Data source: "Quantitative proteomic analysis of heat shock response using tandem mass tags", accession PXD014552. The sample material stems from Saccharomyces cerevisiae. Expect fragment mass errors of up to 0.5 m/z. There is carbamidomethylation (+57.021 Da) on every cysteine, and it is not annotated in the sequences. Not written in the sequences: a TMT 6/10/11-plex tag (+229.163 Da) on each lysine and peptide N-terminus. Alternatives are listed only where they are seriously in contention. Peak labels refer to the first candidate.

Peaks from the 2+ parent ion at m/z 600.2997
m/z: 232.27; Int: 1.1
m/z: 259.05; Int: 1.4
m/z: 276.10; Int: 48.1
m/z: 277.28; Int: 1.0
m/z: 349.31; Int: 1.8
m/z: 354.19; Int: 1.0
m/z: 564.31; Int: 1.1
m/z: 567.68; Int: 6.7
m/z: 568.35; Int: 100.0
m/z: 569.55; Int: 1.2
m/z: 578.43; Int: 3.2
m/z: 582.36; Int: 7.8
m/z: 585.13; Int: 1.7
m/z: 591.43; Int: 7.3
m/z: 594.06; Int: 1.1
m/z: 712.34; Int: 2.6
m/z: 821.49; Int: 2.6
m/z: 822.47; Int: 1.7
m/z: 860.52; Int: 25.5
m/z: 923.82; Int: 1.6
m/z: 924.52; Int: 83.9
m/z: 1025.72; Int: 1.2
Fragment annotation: none made
Match: unknown